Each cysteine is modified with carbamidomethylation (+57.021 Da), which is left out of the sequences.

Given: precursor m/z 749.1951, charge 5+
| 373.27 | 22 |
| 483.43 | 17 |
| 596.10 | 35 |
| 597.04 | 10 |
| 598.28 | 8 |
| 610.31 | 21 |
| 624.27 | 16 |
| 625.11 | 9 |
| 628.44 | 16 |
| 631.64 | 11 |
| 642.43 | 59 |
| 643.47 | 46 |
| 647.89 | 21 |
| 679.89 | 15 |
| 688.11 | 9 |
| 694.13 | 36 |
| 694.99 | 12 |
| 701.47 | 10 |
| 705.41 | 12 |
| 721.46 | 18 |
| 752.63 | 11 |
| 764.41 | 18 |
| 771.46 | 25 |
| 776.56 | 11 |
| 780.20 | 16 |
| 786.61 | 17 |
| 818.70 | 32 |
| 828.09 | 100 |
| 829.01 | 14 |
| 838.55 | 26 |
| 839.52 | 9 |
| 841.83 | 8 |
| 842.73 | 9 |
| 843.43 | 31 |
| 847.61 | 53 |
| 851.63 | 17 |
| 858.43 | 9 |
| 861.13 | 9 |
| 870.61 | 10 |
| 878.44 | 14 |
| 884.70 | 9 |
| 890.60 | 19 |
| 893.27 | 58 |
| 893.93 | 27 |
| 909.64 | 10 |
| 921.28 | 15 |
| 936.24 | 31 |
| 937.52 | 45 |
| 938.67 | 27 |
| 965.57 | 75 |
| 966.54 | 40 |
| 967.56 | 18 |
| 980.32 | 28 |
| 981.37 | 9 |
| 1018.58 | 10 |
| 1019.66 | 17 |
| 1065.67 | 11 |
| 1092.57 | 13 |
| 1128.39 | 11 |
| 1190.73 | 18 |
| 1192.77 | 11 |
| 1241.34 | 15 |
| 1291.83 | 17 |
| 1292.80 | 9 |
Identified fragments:
b3: 373.27
y8 2+: 483.43
b12 2+: 631.64
b6: 642.43
y12 2+: 694.13
y6: 705.41
b7-H2O: 721.46
b15 2+: 780.20
b24 3+: 818.70
y23 3+: 828.09
b8: 838.55
b8 isotope: 839.52
a9: 909.64
b18 2+: 921.28
y26 3+: 936.24
b9: 937.52
b9 isotope: 938.67
y8: 965.57
y8 isotope: 966.54
y18 2+: 980.32
b10: 1065.67
y20 2+: 1092.57
y21 2+: 1128.39
y10: 1190.73
y22 2+: 1192.77
y23 2+: 1241.34
Interpretation: RTDPATPVVKPVPEAPKGGEAEEPVPKPYSQDLSR
Assignment confidence: 99%
Competing matches: -
Elemental formula: C165H265N45O54; Monoisotopic mass: 3740.9374 Da; Share of listed intensity explained: 51%; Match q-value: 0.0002; Order taken from the database: R1-D3, P4-T6, P7-V8, P11-V12, P16-K17, G19-E23, P26-K27, P28-Y29, S30-R35

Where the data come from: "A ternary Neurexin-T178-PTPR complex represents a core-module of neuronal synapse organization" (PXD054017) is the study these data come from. The study's record names Mus musculus and Rattus norvegicus. Sample conditions: material: brain membrane fraction; treatment: affinity purification with anti-RTN4R; method: Orbitrap Elite, CID top10. The protein sample was treated with trypsin for digestion. MS2 resolution: low (0.5 m/z tolerance).